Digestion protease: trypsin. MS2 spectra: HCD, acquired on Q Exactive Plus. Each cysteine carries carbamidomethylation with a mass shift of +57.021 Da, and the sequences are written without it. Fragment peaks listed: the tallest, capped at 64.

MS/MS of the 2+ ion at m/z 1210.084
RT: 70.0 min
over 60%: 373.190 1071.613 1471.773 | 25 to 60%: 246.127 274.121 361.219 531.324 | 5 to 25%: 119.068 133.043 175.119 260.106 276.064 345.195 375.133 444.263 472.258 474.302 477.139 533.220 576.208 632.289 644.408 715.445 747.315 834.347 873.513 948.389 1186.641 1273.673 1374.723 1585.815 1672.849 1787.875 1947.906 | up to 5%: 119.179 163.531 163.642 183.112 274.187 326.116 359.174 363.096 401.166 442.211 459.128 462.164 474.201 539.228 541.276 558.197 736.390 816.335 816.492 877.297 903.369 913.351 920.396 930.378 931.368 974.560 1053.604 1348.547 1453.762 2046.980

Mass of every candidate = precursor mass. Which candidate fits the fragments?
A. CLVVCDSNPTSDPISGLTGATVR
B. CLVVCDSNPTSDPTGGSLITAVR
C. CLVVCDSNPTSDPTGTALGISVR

C (CLVVCDSNPTSDPTGTALGISVR).

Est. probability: 99%
Assignments: y11 = 1071.61 | b3 = 373.19 | y15 = 1471.77 | b2 = 274.12 | y3 = 361.22 | y5 = 531.32 | a2 = 246.13 | b4 = 472.26 | y12 = 1186.64 | y7 = 715.45 | y6 = 644.41 | y13 = 1273.67 | y9 = 873.51 | y1 = 175.12 | a3 = 345.20 | b8 = 948.39 | y16 = 1585.82 | y19 = 1947.91 | y17 = 1672.85 | int CDSN = 477.14 | y18 = 1787.88 | b6 = 747.32 | y4 = 474.30 | a4 = 444.26 | y14 = 1374.72 | a1 = 133.04 | int VCD = 375.13 | int CD = 276.06 | b5 = 632.29 | int VC = 260.11 | b7 = 834.35 | y15-H2O = 1453.76 | y2 = 274.19 | y8 = 816.49 | int PTSD = 401.17 | b8-H2O = 930.38 | y15²⁺ = 736.39 | b8-NH3 = 931.37 | y10 = 974.56 | int VVC = 359.17 | y20 = 2046.98 | b7-H2O = 816.34 | int CDS = 363.10 | y11-H2O = 1053.60 | int VCDS = 462.16 | int VVCD = 474.20 | b12 = 1348.55 | a8 = 920.40